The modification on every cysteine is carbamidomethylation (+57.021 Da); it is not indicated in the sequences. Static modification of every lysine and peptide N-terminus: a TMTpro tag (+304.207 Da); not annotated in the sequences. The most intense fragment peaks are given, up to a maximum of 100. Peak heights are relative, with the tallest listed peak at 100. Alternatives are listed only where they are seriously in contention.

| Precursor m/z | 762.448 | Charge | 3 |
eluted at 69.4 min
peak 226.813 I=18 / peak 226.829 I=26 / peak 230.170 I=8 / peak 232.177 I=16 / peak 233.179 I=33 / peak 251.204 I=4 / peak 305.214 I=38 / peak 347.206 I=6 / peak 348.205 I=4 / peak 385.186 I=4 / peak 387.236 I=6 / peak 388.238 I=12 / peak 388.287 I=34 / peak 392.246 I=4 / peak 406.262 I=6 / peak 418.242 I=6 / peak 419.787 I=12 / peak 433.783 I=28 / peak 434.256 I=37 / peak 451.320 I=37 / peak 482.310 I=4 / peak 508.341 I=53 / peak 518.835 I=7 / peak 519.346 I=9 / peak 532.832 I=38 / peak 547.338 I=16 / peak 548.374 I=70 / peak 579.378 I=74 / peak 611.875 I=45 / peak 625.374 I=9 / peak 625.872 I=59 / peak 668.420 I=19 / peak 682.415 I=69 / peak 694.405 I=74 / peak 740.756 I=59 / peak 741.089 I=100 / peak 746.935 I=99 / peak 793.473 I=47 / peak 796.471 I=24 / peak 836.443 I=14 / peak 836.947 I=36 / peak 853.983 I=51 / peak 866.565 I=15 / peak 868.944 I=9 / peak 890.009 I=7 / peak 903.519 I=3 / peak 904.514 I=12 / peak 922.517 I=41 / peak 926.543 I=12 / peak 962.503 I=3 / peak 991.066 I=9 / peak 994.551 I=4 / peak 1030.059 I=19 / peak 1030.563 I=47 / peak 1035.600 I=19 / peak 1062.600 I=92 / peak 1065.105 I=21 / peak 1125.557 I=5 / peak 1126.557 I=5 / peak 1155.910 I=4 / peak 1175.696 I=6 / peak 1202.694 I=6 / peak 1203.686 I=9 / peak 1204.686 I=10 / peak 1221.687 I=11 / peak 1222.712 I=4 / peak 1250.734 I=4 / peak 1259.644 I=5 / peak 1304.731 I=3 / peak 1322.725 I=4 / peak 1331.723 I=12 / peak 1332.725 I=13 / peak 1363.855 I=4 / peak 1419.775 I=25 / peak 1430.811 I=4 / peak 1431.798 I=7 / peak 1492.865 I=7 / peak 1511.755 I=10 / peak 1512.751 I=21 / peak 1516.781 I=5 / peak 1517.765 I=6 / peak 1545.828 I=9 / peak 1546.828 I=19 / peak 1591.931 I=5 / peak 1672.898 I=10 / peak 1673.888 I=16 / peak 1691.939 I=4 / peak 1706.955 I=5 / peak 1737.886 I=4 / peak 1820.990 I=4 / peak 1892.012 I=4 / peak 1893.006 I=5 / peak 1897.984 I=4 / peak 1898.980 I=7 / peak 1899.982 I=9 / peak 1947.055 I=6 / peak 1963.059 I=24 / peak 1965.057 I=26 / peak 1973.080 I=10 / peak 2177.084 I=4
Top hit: EKPTWLEVDAGK
Chance of being right: 0.99
Mods: only the fixed ones
Monoisotopic mass: 2284.3249 Da
Cleavages seen: 11 of 11
Precursor neutral mass: 2284.322 Da
Residues the ladder does not order: none
Fragment ions:
intact tag 305.21
PTW internal 385.19
y5-H2O^2+ 388.24
a1 406.26
b2^2+ 433.78
b1 434.26
y1 451.32
b3^2+ 482.31
y2 508.34
b4^2+ 532.83
y3 579.38
b5^2+ 625.87
b6^2+ 682.42
y4 694.41
b7^2+ 746.94
y5 793.47
b8^2+ 796.47
b9^2+ 853.98
b2 866.57
y6 922.52
y11^2+ 926.54
y7 1035.60
y8 1221.69
b5 1250.73
y9 1322.73
y10 1419.78
b7 1492.87
b8 1591.93
b9 1706.96

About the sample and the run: The protease here was trypsin. Measurements were performed with Orbitrap Fusion Lumos as the instrument.